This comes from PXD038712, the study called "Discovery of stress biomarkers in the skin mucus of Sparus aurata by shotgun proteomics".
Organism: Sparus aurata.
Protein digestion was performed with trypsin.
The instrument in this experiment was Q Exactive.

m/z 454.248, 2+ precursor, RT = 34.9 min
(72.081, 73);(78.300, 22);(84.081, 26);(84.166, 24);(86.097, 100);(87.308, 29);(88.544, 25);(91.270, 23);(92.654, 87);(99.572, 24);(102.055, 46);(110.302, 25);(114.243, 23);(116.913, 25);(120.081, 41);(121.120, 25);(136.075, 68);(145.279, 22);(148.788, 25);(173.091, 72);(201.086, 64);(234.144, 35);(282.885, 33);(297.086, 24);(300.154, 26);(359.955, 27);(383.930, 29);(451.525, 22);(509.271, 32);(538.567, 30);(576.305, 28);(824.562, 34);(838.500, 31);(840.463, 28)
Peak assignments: 72.081 = V immonium, 84.081 = K-NH3 immonium, 102.055 = E immonium, 120.081 = F immonium, 173.091 = a2, 201.086 = b2, 234.144 = y2, 300.154 = b3, 509.271 = y5
Top candidate: AEVVGAFSK (confidence 98%)
Modified residues: none | Formula: C41H66N10O13 | Explained intensity: 33% | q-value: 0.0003 | Organism: Sparus aurata | Order taken from the database: A1-E2, G5-F7, S8-K9